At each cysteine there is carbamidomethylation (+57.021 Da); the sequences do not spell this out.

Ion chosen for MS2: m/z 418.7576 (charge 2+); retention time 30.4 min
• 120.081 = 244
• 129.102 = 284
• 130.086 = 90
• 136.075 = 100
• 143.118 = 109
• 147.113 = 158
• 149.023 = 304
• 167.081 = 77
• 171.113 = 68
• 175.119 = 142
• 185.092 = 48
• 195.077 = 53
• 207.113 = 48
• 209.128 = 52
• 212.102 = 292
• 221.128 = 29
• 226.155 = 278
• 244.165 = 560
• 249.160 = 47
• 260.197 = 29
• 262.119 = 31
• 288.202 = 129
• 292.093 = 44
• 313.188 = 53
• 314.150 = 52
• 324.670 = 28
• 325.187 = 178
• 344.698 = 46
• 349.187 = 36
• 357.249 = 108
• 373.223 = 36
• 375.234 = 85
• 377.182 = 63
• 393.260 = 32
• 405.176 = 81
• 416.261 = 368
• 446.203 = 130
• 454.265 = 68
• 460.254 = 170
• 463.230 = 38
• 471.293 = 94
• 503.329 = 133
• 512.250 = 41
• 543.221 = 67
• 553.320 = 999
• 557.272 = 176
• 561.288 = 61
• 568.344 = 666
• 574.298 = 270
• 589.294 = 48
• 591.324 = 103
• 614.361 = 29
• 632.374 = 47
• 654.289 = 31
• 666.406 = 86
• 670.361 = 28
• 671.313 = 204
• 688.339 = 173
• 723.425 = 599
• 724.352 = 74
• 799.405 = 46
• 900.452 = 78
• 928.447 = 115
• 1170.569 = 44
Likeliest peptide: LGLHQLR (prob. 99%)
Modified residues: none | Theoretical neutral mass: 835.5028 Da | Mass error: -2.6 ppm | Explained intensity: 28% | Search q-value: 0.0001
Ion assignments: y4 (553.320), y6 (723.425), y3 (416.261), y1 (175.119), y2 (288.202), a2 (143.118), y5 (666.406), b2 (171.113)
Another precursor seems to contribute: KPSFNNPNIPK, charge 3, m/z 419.23; its peaks: y1 (147.113), b2 (226.155), y2 (244.165), b3 (313.188), y3 (357.249), b4 (460.254), y4 (471.293), y5 (568.344), b5 (574.298), b6 (688.339)

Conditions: This one is from Schistosoma mansoni. Conditions of this sample: material: esophageal fragment of adult worm; time: adult, 45 days after mouse infection. The enzyme used for digestion was trypsin. What were the spectra measured on? Q Exactive HF.